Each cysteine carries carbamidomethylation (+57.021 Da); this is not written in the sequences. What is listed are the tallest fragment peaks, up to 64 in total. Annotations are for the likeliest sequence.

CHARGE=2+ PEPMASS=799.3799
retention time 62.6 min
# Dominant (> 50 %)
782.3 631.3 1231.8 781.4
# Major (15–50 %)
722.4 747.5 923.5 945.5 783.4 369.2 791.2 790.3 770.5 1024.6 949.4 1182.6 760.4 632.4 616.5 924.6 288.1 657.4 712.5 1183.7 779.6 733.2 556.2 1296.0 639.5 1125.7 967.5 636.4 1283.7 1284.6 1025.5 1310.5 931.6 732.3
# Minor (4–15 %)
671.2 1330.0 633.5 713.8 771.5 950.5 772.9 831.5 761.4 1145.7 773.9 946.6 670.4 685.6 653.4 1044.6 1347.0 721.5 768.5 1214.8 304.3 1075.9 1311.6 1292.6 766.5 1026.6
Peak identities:
| m/z | ion |
|---|---|
| 288.1 | y2 |
| 556.2 | b7-H2O |
| 631.3 | y5 |
| 632.4 | y5 13C |
| 657.4 | b8-H2O |
| 721.5 | y13++ |
| 760.4 | y6 |
| 761.4 | y6 13C |
| 790.3 | prec-H2O++ |
| 923.5 | y7 |
| 924.6 | y7 13C |
| 949.4 | b10-H2O |
| 950.5 | b10-H2O 13C |
| 967.5 | b10 |
| 1024.6 | y8 |
| 1025.5 | y8 13C |
| 1125.7 | y9 |
| 1182.6 | y10 |
| 1183.7 | y10 13C |
| 1283.7 | y11 |
| 1284.6 | y11 13C |
| 1292.6 | b13-H2O |
| 1310.5 | b13 |
| 1311.6 | b13 13C |
Matches:
* GVGTTGTTYEPMDLR (very high, 99%)
Mods: none; Formula: C67H108N18O25S; Precursor mass error: -0.1 ppm; Matched intensity: 38%; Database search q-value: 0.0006; Protein match: Lipoprotein (MXAN_0976, Q1DDN6); Taxon: Myxococcus xanthus; Precursor neutral mass: 1596.745 Da; Termini: one end was not made by the enzyme; Residues whose order the peaks leave open: G1-V2, G3-T4, P11-D13, L14-R15

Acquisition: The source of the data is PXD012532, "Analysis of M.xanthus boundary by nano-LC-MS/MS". Sample source (organism): Myxococcus xanthus DK 1622. Protein digestion was performed with trypsin. The instrument in this experiment was LTQ Orbitrap Velos; ions were fragmented by CID. MS2 resolution: low (0.5 m/z tolerance).